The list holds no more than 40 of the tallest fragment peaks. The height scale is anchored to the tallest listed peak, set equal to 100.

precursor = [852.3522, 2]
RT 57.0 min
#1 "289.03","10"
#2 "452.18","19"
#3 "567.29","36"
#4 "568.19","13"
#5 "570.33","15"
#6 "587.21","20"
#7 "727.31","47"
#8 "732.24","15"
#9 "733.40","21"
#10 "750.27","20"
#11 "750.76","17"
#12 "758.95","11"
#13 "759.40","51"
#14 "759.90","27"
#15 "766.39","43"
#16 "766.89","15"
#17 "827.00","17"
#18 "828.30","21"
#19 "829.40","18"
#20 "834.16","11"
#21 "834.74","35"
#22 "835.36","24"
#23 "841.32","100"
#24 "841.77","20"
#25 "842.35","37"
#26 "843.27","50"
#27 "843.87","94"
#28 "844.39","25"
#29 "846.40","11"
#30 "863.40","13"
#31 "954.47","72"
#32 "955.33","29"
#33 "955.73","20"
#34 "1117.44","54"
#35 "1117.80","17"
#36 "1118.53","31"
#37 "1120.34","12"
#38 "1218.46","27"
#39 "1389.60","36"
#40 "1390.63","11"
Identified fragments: y2 (289.03); y3 (452.18); y4 (567.29); y5 (727.31); y6 (841.32); y7 (954.47); y8 (1117.44); y9 (1218.46); y11 (1389.60); y12(2+) (759.40); b6 (587.21); b7 (750.27); b8 (863.40); b6-NH3 (570.33); b7-H2O (732.24); b8-NH3 (846.40); b10-NH3 (1120.34); a8 (835.36); precursor-H2O(2+) (843.27); y4+i (568.19); y7+i (955.33); y11+i (1390.63)
Proposed peptide: DAQGNTYLNC(cam)DYNR
Conf.: near certain, 99%
Lower-ranked matches: -
PTMs: carbamidomethylation on C10 | Molecular formula: C69H102N22O27S | Error: -6.3 ppm | Intensity explained: 59% | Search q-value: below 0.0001 | Source protein: F-actin-capping protein subunit beta (AB1Y20_017676, A0AB34JP52) | Position in protein: 54-67 | Order not shown by the fragments: D1-A2, G4-N5, N13-R14

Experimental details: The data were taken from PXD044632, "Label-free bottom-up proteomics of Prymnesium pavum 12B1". Sample source (organism): Prymnesium parvum. Recorded for this sample: strain: 12B1; material: lyophilized cell pellet; extract: tryptic peptides (urea/SDS lysate). Protein digestion was performed with trypsin. Which instrument and fragmentation? Orbitrap Fusion and CID. Fragment tolerance: 0.5 m/z.